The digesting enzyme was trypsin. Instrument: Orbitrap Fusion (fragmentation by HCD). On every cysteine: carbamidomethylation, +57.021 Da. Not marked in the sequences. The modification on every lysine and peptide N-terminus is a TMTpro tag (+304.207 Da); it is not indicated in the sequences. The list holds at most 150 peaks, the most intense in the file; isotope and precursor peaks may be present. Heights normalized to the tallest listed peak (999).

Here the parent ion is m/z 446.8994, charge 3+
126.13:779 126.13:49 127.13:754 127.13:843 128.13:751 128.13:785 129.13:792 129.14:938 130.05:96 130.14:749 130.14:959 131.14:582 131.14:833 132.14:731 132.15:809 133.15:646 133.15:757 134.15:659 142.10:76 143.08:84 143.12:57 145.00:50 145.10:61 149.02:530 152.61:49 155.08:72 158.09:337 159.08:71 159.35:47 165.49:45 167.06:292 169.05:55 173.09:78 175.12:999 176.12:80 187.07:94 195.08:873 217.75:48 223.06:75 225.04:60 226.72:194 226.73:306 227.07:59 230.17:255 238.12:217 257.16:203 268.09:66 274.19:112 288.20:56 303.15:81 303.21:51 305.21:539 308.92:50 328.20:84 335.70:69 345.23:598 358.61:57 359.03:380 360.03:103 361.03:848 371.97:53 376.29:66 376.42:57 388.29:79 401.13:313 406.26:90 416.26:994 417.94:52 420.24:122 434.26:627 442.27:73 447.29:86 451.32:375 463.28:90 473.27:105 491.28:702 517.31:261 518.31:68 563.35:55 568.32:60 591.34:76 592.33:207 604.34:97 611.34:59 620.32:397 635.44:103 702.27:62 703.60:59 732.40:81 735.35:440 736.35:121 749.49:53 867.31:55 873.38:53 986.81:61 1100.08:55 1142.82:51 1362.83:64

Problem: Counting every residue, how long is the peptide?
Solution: Residues: 10.

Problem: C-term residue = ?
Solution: R, that is, arginine.

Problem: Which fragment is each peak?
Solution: 175.12 y1, 416.26 y4, 130.14 tag reporter, 129.14 tag reporter, 127.13 tag reporter, 131.14 tag reporter, 132.15 tag reporter, 129.13 tag reporter, 128.13 tag reporter, 126.13 tag reporter, 133.15 tag reporter, 127.13 tag reporter, 128.13 tag reporter, 130.14 tag reporter, 132.14 tag reporter, 491.28 b2, 134.15 tag reporter, 133.15 tag reporter, 434.26 b1, 345.23 y3, 131.14 tag reporter, 305.21 intact tag, 735.35 b4, 620.32 b3, 158.09 y1-NH3, 517.31 y5, 592.33 a3, 257.16 y2-NH3, 736.35 b4 M+1, 274.19 y2, 473.27 b2-H2O, 604.34 y6, 187.07 int. GE, 463.28 a2, 406.26 a1, 328.20 y3-NH3, 143.08 int. AA, 176.12 y1 M+1, 173.09 int. TA, 155.08 int. TA-H2O, 159.08 int. GE-CO, 518.31 y5 M+1, 145.10 int. TA-CO, 126.13 tag reporter

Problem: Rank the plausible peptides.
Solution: EGEDSTAAVR
Confidence in the match: 0.99

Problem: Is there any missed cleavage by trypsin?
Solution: Missed cleavages: none.

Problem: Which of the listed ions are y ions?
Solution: y1, y2, y3, y4, y5 and y6.